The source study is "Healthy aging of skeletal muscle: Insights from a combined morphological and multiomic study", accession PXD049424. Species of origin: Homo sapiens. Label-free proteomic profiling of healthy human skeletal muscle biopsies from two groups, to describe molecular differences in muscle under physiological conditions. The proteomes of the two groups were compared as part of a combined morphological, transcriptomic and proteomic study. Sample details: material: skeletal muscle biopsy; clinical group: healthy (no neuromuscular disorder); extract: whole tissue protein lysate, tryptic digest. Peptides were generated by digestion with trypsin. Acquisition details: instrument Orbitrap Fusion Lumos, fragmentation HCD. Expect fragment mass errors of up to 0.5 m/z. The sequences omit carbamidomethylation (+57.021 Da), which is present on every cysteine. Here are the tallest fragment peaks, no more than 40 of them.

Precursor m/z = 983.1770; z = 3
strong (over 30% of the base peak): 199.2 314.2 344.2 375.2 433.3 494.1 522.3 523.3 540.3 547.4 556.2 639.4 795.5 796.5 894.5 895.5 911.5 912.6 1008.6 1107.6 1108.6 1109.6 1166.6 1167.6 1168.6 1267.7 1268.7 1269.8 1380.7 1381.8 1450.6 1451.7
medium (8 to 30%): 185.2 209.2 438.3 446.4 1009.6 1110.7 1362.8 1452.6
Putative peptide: EPPSFVQKPDPMDVLTGTNVTFTSIVK (fairly high, 90%)
Theoretical neutral mass: 2946.5049 Da
Share of listed intensity explained: 34%
Bonds covered: 9 of 26
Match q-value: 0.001
Protein's organism: Homo sapiens
Annotated peaks:
199.2: a2
209.2: b2-H2O
446.4: y4
547.4: y5
795.5: y7
894.5: y8
1008.6: y9
1009.6: y9 13C
1109.6: y10
1110.7: y10 13C
1166.6: y11
1267.7: y12
1362.8: y13-H2O
1380.7: y13